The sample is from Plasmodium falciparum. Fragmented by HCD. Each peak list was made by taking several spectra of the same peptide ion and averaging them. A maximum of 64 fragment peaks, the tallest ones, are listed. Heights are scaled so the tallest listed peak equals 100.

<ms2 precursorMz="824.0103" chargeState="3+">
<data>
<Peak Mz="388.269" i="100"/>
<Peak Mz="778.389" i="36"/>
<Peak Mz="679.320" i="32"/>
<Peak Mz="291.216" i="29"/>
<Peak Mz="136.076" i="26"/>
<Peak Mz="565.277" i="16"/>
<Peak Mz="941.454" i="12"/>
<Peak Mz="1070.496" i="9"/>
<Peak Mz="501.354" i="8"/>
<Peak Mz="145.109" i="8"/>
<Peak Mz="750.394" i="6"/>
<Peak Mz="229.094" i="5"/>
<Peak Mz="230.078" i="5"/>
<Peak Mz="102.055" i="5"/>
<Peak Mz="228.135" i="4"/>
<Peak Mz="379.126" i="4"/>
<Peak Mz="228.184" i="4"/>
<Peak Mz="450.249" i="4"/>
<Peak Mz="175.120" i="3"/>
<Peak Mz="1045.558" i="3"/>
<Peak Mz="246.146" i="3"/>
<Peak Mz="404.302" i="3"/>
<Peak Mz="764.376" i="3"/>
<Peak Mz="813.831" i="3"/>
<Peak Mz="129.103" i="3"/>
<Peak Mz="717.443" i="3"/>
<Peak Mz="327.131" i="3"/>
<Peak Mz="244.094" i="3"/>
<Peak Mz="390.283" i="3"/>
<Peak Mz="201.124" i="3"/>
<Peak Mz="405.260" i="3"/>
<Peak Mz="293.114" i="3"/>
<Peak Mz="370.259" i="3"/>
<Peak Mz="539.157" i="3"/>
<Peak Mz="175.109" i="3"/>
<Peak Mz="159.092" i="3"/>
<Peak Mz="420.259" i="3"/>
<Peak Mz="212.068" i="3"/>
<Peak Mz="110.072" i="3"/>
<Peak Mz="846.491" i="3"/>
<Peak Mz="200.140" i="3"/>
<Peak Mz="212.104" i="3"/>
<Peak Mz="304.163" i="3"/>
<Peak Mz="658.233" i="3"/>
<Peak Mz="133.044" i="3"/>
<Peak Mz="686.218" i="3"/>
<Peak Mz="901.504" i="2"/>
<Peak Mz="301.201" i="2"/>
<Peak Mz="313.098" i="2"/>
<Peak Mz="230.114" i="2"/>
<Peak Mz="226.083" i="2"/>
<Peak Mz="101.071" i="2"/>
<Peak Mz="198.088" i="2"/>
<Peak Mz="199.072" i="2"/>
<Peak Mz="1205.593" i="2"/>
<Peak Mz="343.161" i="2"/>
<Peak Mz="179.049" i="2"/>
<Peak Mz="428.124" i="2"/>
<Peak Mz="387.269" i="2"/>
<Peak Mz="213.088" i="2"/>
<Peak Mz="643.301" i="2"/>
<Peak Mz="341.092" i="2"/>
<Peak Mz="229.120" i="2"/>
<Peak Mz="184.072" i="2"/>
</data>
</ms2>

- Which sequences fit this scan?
  [iTRAQ4plex]-GTFDNVYEES[Phospho]C[Carbamidomethyl]ES[Phospho]FLPK[iTRAQ4plex]
Estimated confidence: 0.99
Could also be: n/a

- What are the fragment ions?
  102.055 immonium E
133.044 immonium C(cam)
136.076 immonium Y
145.109 tag ion
230.078 internal-DN
291.216 y1
293.114 internal-YE
370.259 y2-H2O
388.269 y2
450.249 b3
501.354 y3
565.277 b4
679.320 b5
717.443 y5-H3PO4
750.394 a6
778.389 b6
846.491 y6-H3PO4
941.454 b7
1070.496 b8

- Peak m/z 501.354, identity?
  The ion y3 gives the peak at m/z 501.354; it corresponds to the last 3 residues (LPK), charge 1+.

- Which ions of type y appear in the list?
  y1, y2 and y3.